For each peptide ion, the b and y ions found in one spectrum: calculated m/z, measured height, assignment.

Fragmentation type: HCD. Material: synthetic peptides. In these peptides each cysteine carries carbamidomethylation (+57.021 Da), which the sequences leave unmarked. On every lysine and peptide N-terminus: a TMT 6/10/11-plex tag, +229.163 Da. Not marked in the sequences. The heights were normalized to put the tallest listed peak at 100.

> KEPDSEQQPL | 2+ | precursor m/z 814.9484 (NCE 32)
[
132.1019 Th, 2 y1
229.1547 Th, 30 y2
357.2133 Th, 1 y3
508.2949 Th, 2 b5(2+)
572.8162 Th, 7 b6(2+)
587.4281 Th, 3 b1
636.8455 Th, 29 b7(2+)
700.8748 Th, 100 b8(2+)
716.4707 Th, 6 b2
749.4011 Th, 4 b9(2+)
928.5504 Th, 4 b4
1144.6250 Th, 3 b6
1272.6836 Th, 7 b7
1400.7422 Th, 10 b8
]

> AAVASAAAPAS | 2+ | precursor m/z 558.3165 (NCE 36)
[
106.0499 Th, 1 y1
177.0870 Th, 6 y2
274.1397 Th, 100 y3
301.2073 Th, 7 b1
345.1768 Th, 6 y4
372.2444 Th, 16 b2
471.3128 Th, 26 b3
542.3500 Th, 24 b4
629.3820 Th, 32 b5
700.4191 Th, 58 b6
771.4562 Th, 96 b7
842.4933 Th, 56 b8
]

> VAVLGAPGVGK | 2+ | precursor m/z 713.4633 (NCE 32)
[
329.2386 Th, 50 b1
343.7236 Th, 4 y5(2+)
376.2757 Th, 10 y1
400.2757 Th, 54 b2
433.2972 Th, 28 y2
499.3441 Th, 65 b3
589.3871 Th, 5 y4
612.4282 Th, 39 b4
669.4497 Th, 30 b5
686.4398 Th, 100 y5
740.4868 Th, 50 b6
757.4769 Th, 12 y6
814.4984 Th, 35 y7
894.5610 Th, 2 b8
927.5825 Th, 20 y8
993.6295 Th, 3 b9
1026.6509 Th, 7 y9
1050.6509 Th, 1 b10
1097.6880 Th, 12 y10
]

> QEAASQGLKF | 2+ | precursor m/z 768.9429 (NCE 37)
[
166.0863 Th, 4 y1
358.2288 Th, 75 b1
487.2714 Th, 100 b2
523.3442 Th, 73 y2
558.3085 Th, 86 b3
629.3456 Th, 64 b4
636.4282 Th, 19 y3
686.4034 Th, 44 b9(2+)
693.4497 Th, 69 y4
716.3776 Th, 39 b5
821.5082 Th, 25 y5
844.4362 Th, 44 b6
901.4577 Th, 69 b7
908.5403 Th, 60 y6
979.5774 Th, 42 y7
1014.5417 Th, 52 b8
1050.6145 Th, 44 y8
1179.6571 Th, 39 y9
]

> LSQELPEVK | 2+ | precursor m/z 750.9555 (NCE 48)
[
343.2543 Th, 64 b1
376.2757 Th, 58 y1
430.2863 Th, 54 b2
475.3441 Th, 38 y2
558.3448 Th, 61 b3
604.3867 Th, 7 y3
687.3875 Th, 100 b4
701.4395 Th, 61 y4
800.4716 Th, 17 b5
814.5236 Th, 10 y5
1026.5669 Th, 5 b7
]

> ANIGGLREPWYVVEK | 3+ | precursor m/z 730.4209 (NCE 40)
[
253.1628 Th, 10 y2(2+)
301.2073 Th, 47 b1
376.2757 Th, 95 y1
415.2502 Th, 69 b2
456.2849 Th, 56 b7(2+)
505.3183 Th, 87 y2
520.8062 Th, 23 b8(2+)
528.3343 Th, 32 b3
569.3325 Th, 9 b9(2+)
575.3289 Th, 1 y7(2+)
585.3558 Th, 28 b4
604.3867 Th, 100 y3
639.8502 Th, 6 y8(2+)
642.3773 Th, 63 b5
662.3722 Th, 27 b10(2+)
703.4551 Th, 64 y4
717.9008 Th, 2 y9(2+)
743.9039 Th, 55 b11(2+)
755.4613 Th, 36 b6
793.4380 Th, 35 b12(2+)
802.9536 Th, 2 y11(2+)
831.4643 Th, 14 y12(2+)
842.9722 Th, 14 b13(2+)
866.5185 Th, 46 y5
888.0063 Th, 7 y13(2+)
907.4935 Th, 13 b14(2+)
911.5624 Th, 4 b7
945.0278 Th, 10 y14(2+)
1040.6050 Th, 5 b8
1052.5978 Th, 11 y6
1149.6505 Th, 29 y7
1278.6931 Th, 9 y8
1323.7371 Th, 4 b10
1486.8004 Th, 5 b11
1585.8688 Th, 2 b12
1661.9213 Th, 1 y12
1684.9373 Th, 2 b13
]

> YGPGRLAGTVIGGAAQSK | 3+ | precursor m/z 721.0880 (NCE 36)
[
296.1868 Th, 4 y3(2+)
376.2757 Th, 57 y1
380.7188 Th, 14 b5(2+)
393.2336 Th, 18 b1
437.2608 Th, 2 b6(2+)
450.2550 Th, 11 b2
463.3078 Th, 59 y2
472.7794 Th, 5 b7(2+)
480.7874 Th, 4 y8(2+)
501.2901 Th, 4 b8(2+)
551.8140 Th, 21 b9(2+)
591.3663 Th, 38 y3
601.3481 Th, 45 b10(2+)
604.3292 Th, 5 b4
657.8902 Th, 27 b11(2+)
662.4034 Th, 36 y4
686.4009 Th, 23 b12(2+)
714.9117 Th, 29 b13(2+)
733.4406 Th, 16 y5
750.4302 Th, 38 b14(2+)
760.4304 Th, 5 b5
785.9488 Th, 25 b15(2+)
790.4620 Th, 21 y6
847.4835 Th, 100 y7
849.9781 Th, 23 b16(2+)
856.5045 Th, 23 y16(2+)
873.5144 Th, 5 b6
885.0152 Th, 32 y17(2+)
893.4941 Th, 11 b17(2+)
944.5515 Th, 5 b7
960.5676 Th, 32 y8
1001.5730 Th, 18 b8
1059.6360 Th, 7 y9
1102.6206 Th, 5 b9
1201.6891 Th, 14 b10
1217.7051 Th, 5 y11
1288.7422 Th, 5 y12
1314.7732 Th, 7 b11
1371.7946 Th, 4 b12
1401.8263 Th, 4 y13
1428.8160 Th, 5 b13
1499.8531 Th, 5 b14
1570.8903 Th, 5 b15
1698.9489 Th, 4 b16
]

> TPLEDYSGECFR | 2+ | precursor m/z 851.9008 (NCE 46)
[
175.1190 Th, 100 y1
322.1874 Th, 27 y2
331.2179 Th, 88 b1
428.2707 Th, 3 b2
482.2180 Th, 39 y3
541.3547 Th, 25 b3
611.2606 Th, 7 y4
668.2820 Th, 13 y5
670.3973 Th, 14 b4
755.3141 Th, 16 y6
785.4243 Th, 52 b5
918.3774 Th, 65 y7
1033.4044 Th, 16 y8
1092.5410 Th, 3 b8
1162.4470 Th, 5 y9
1275.5310 Th, 4 y10
1372.5837 Th, 6 y11
]

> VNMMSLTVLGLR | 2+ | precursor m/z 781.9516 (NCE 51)
[
175.1190 Th, 96 y1
288.2030 Th, 9 y2
329.2386 Th, 62 b1
345.2245 Th, 11 y3
443.2816 Th, 100 b2
458.3085 Th, 8 y4
557.3770 Th, 8 y5
574.3220 Th, 78 b3
658.4246 Th, 4 y6
705.3625 Th, 57 b4
771.5087 Th, 4 y7
792.3945 Th, 55 b5
858.5407 Th, 5 y8
905.4786 Th, 14 b6
1006.5263 Th, 6 b7
]

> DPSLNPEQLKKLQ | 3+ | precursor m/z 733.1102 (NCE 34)
[
147.0764 Th, 7 y1
260.1605 Th, 1 y2
345.1971 Th, 100 b1
442.2499 Th, 2 b2
487.8418 Th, 4 y4(2+)
529.2819 Th, 10 b3
544.3838 Th, 6 y5(2+)
608.4131 Th, 14 y6(2+)
617.4184 Th, 12 y3
642.3660 Th, 15 b4
721.4608 Th, 33 y8(2+)
756.4089 Th, 30 b5
778.4822 Th, 8 y9(2+)
790.9561 Th, 8 b10(2+)
835.0243 Th, 2 y10(2+)
878.5403 Th, 3 y11(2+)
927.0667 Th, 39 y12(2+)
974.6763 Th, 6 y4
982.5043 Th, 5 b7
1087.7604 Th, 2 y5
1110.5629 Th, 2 b8
1215.8190 Th, 3 y6
1223.6470 Th, 1 b9
1344.8615 Th, 1 y7
1441.9143 Th, 5 y8
]

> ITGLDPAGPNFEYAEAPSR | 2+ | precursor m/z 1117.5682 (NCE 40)
[
175.1190 Th, 11 y1
343.2543 Th, 37 b1
359.2037 Th, 14 y3
430.2408 Th, 38 y4
444.3019 Th, 18 b2
501.3234 Th, 30 b3
559.2834 Th, 4 y5
614.4075 Th, 14 b4
630.3206 Th, 6 y6
729.4344 Th, 73 b5
793.3839 Th, 20 y7
826.4872 Th, 3 b6
897.5243 Th, 10 b7
922.4265 Th, 6 y8
954.5458 Th, 11 b8
1069.4949 Th, 6 y9
1165.6415 Th, 2 b10
1183.5378 Th, 2 y10
1280.5906 Th, 8 y11
1312.7098 Th, 1 b11
1337.6121 Th, 12 y12
1408.6492 Th, 5 y13
1441.7524 Th, 1 b12
1505.7019 Th, 100 y14
1620.7289 Th, 2 y15
1790.8344 Th, 2 y17
1891.8821 Th, 3 y18
]

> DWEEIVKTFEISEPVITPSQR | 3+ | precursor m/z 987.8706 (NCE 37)
[
175.1190 Th, 38 y1
303.1775 Th, 7 y2
345.1971 Th, 70 b1
390.2096 Th, 4 y3
487.2623 Th, 44 y4
531.2765 Th, 19 b2
588.3100 Th, 24 y5
660.3190 Th, 33 b3
679.8896 Th, 37 b7(2+)
701.3940 Th, 20 y6
730.4135 Th, 29 b8(2+)
789.3616 Th, 74 b4
800.4625 Th, 8 y7
803.9477 Th, 19 b9(2+)
868.4690 Th, 68 b10(2+)
897.5153 Th, 100 y8
902.4457 Th, 49 b5
925.0110 Th, 25 b11(2+)
968.5270 Th, 21 b12(2+)
981.0489 Th, 10 y15(2+)
1001.5141 Th, 34 b6
1026.5579 Th, 15 y9
1030.5831 Th, 10 y16(2+)
1033.0483 Th, 32 b13(2+)
1081.5747 Th, 10 b14(2+)
1087.1251 Th, 4 y17(2+)
1113.5898 Th, 44 y10
1131.1089 Th, 9 b15(2+)
1151.6465 Th, 4 y18(2+)
1187.6510 Th, 4 b16(2+)
1216.1677 Th, 4 y19(2+)
1226.6740 Th, 27 y11
1238.1748 Th, 2 b17(2+)
1309.2074 Th, 7 y20(2+)
1355.7166 Th, 18 y12
1394.2465 Th, 7 b20(2+)
1502.7849 Th, 15 y13
1603.8326 Th, 21 y14
1961.0905 Th, 3 y15
]

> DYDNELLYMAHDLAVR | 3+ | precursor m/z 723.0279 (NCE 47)
[
175.1190 Th, 38 y1
274.1874 Th, 5 y2
345.1971 Th, 27 b1
355.7008 Th, 7 y6(2+)
458.3085 Th, 50 y4
508.2605 Th, 29 b2
573.3355 Th, 21 y5
623.2874 Th, 83 b3
710.3944 Th, 12 y6
737.3303 Th, 70 b4
781.4315 Th, 13 y7
866.3729 Th, 100 b5
912.4720 Th, 11 y8
979.4570 Th, 25 b6
1075.5353 Th, 9 y9
1092.5410 Th, 6 b7
1188.6194 Th, 3 y10
]